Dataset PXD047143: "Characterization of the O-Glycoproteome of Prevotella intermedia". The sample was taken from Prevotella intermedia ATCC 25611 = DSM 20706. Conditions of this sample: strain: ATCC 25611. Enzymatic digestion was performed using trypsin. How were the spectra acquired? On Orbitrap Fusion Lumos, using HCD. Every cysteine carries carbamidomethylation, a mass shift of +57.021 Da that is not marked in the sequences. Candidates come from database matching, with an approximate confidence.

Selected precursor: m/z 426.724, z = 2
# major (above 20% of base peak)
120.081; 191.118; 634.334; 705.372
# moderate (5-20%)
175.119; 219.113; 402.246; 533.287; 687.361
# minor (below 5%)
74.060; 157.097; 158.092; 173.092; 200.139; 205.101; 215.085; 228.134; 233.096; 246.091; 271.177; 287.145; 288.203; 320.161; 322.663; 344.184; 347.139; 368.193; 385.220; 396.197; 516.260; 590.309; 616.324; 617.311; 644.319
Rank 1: FATMNIR
How sure: near certain
Chemical formula: C37H61N11O10S
Cleavages seen: 6 of 6
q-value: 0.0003
Protein: Pyridoxal 5'-phosphate synthase subunit PdxT (pdxT, A0A0S3UJW0)
Residues: 99-105
Taxon: Prevotella intermedia
Annotated peaks: imm T = 74.060, imm F = 120.081, y1-NH3 = 158.092, AT internal = 173.092, y1 = 175.119, a2 = 191.118, NI-CO internal = 200.139, TM-CO internal = 205.101, TM-H2O internal = 215.085, b2 = 219.113, NI internal = 228.134, TM internal = 233.096, MN internal = 246.091, y2-NH3 = 271.177, y2 = 288.203, b3 = 320.161, y6-H2O^2 = 344.184, TMN internal = 347.139, y3-NH3 = 385.220, y3 = 402.246, y4-NH3 = 516.260, y4 = 533.287, y5-H2O = 616.324, y5-NH3 = 617.311, y5 = 634.334, y6-H2O = 687.361, y6 = 705.372